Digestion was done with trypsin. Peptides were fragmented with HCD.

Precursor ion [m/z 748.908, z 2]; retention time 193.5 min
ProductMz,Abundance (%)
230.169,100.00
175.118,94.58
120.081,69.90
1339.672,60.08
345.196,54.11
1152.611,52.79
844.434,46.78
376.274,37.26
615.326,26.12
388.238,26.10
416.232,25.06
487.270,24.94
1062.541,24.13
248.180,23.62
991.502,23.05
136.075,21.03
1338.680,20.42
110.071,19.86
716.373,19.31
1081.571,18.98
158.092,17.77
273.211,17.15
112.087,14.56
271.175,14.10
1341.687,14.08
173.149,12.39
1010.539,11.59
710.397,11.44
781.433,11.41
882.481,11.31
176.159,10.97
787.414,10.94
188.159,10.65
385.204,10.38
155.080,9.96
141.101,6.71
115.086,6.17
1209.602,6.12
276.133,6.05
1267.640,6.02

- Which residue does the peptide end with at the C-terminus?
  Arginine, R.

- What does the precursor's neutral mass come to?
  A neutral mass of 1495.801 Da follows from (m/z − 1.00728) × 2.

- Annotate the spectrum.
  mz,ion
112.087,immonium R-NH3
120.081,immonium F
158.092,y1-NH3
175.118,y1
230.169,cleaved tag
271.175,y2-NH3
276.133,int AGF
345.196,b1
388.238,a2
416.232,b2
487.270,b3
615.326,b4
710.397,y6
716.373,b5
781.433,y7
787.414,b6
844.434,b7
882.481,y8
991.502,b8
1010.539,y9
1062.541,b9
1081.571,y10
1152.611,y11
1209.602,b10

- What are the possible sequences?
  (tmt)-DAAQTAGFAFLR
How sure: 99%
Other candidates: -

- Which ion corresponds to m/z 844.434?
  m/z 844.434 = b7; the first 7 residues (DAAQTAG), charge 1+.

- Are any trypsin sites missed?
  Missed cleavages: none.